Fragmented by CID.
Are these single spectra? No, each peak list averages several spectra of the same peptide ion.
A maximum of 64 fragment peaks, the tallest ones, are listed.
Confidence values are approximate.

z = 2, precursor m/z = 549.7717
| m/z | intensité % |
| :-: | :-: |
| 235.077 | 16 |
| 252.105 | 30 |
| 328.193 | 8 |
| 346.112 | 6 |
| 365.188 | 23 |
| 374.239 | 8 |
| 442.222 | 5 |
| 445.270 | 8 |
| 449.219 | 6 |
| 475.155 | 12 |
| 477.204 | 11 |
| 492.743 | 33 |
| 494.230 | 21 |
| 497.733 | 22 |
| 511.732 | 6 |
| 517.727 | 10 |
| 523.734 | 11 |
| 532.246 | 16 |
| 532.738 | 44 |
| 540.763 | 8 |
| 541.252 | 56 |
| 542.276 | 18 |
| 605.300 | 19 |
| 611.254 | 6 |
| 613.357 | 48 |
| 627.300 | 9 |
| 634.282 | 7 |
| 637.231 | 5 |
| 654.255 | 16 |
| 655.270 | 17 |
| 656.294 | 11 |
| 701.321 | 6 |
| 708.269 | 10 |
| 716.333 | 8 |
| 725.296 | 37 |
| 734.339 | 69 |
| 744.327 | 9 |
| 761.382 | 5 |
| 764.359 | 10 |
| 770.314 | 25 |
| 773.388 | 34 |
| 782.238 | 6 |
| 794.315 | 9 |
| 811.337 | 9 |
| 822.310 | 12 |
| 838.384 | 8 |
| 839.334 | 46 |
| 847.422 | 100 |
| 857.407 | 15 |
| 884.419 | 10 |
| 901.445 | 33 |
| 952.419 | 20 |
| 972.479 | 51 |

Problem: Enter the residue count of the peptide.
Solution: 9 residues long.

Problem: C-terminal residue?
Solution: Lysine, written K.

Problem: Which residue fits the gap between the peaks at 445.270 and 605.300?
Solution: Measured gap 160.030 versus residue mass 160.031: a match to cysteine (C) with carbamidomethylation.

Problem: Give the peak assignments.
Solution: y7+ at 847.422, y6+ at 734.339, precursor-NH3++ at 541.252, b7+ at 839.334, b6+ at 725.296, y8++ at 492.743, b2+ at 252.105, b3+ at 365.188, b4+ at 494.230, b8+ at 952.419, y5+ at 605.300, b5+ at 654.255, b2-NH3+ at 235.077, b7-NH3+ at 822.310, int(EC(cam)AN) at 475.155, b4-NH3+ at 477.204, b6-NH3+ at 708.269, a7+ at 811.337, y3+ at 374.239, y6-H2O+ at 716.333, precursor-H2O++ at 540.763, y4+ at 445.270, int(C(cam)AN) at 346.112, b5-NH3+ at 637.231

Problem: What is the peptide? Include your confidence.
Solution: NHLEC(cam)ANIK, probability 99%

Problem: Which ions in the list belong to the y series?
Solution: y3, y4, y5, y6, y7 and y8.

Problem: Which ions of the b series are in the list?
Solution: b2, b3, b4, b5, b6, b7 and b8.

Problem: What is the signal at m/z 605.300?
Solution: The peak at m/z 605.300 belongs to y5+, i.e. the last 5 residues (CANIK), charge 1+.